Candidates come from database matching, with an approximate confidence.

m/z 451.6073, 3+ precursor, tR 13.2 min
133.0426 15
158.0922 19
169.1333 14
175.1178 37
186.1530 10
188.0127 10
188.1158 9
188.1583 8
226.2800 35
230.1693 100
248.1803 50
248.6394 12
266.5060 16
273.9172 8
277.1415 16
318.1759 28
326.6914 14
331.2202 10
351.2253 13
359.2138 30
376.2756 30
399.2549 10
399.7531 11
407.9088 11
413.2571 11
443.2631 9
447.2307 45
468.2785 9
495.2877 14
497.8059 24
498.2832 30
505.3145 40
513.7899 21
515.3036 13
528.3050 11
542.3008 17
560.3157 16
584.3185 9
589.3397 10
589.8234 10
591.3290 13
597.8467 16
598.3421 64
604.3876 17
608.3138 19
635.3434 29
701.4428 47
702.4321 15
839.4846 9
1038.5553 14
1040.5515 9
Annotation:
* 230.17 = cleaved tag
* 248.64 = b2 2+
* 318.18 = b3-NH3 2+
* 326.69 = b3 2+
* 331.22 = a1
* 351.23 = y4 2+
* 359.21 = b1
* 376.28 = y1
* 468.28 = a2
* 497.81 = y6 2+
* 505.31 = y2
* 604.39 = y3
* 635.34 = b3-NH3
* 701.44 = y4
Proposed peptide: (tmt)-EHRPVEK(tmt), probability 0.99
Modifications: a TMT 6/10/11-plex tag on the N-terminus and a TMT 6/10/11-plex tag on K7
Elemental formula: C54[13C]8H103N15[15N]2O16
Monoisotopic mass: 1351.7978 Da
Error: +1.7 ppm
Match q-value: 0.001
Protein match: Mitotic spindle assembly checkpoint protein MAD2B (MAD2L2, Q9UI95)
Protein positions: 91-97
Precursor neutral mass: 1351.800 Da
Residues whose order the peaks leave open: none

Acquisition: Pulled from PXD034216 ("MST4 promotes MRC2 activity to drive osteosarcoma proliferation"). Biological source: Homo sapiens. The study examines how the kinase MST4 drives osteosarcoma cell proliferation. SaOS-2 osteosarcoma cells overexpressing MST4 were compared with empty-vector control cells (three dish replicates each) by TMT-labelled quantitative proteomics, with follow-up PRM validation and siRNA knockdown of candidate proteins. Recorded for this sample: strain: SaOS-2; material: osteosarcoma cells; tmt mix: MST4 overexpression and empty vector control, three replicates each. The protease here was trypsin. Instrument: Orbitrap Fusion; fragmentation: HCD.